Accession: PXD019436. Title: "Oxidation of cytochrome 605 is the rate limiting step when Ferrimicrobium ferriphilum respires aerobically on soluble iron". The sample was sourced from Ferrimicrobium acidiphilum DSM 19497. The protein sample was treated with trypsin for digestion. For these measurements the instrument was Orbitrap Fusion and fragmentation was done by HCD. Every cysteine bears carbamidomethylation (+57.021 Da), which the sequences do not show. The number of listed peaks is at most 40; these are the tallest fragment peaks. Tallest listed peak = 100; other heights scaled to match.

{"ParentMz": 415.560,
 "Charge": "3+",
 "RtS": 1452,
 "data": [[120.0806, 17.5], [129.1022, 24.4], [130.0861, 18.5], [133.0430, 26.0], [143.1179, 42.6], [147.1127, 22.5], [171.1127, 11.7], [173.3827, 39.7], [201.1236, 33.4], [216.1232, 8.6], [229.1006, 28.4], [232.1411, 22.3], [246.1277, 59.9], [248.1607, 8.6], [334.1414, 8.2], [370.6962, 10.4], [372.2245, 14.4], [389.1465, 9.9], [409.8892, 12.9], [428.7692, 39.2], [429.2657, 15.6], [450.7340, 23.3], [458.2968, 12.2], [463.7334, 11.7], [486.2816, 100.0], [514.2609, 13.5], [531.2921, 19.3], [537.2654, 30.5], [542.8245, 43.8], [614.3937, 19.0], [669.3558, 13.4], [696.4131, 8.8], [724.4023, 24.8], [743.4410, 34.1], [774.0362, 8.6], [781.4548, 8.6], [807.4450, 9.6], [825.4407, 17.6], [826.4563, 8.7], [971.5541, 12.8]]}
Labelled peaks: 147.11: y1 | 248.16: y2 | 458.30: y4 | 614.39: y5 | 743.44: y6 | 372.22: y6 2+ | 428.77: y7 2+ | 971.55: y8 | 486.28: y8 2+ | 542.82: y9 2+ | 389.15: b3 | 129.10: y1-H2O | 130.09: y1-NH3 | 133.04: a1 | 246.13: a2 | 409.89: precursor-NH3 3+ | 514.26: internal-DIER
Suggested sequence: CLDIERPITK (99%)
Elemental formula: C53H93N15O17S | Calculated mass: 1243.6595 Da | Cleavages seen: 8 of 9 | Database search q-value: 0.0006